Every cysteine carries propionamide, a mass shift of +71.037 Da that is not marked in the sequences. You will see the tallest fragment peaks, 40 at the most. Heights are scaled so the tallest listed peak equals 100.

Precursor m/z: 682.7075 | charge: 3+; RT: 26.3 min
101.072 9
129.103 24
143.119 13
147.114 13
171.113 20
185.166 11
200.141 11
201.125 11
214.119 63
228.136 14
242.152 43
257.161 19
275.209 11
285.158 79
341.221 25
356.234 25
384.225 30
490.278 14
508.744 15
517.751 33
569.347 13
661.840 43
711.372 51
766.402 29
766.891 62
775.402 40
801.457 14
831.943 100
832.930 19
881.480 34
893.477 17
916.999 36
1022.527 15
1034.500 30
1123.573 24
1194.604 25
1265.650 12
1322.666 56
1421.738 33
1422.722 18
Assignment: none found
Neutral mass: 2045.101 Da

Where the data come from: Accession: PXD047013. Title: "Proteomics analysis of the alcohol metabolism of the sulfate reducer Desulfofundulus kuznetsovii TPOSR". Sample source (organism): Desulfofundulus sp. TPOSR. Conditions of this sample: strain: TPOSR (DSM 110707); genome: GCF_011393055.1; material: cells; treatment: lactate (20 mM) as electron donor; time: mid-exponential phase. The protease here was trypsin. Data were collected with HCD fragmentation on Orbitrap Exploris 480.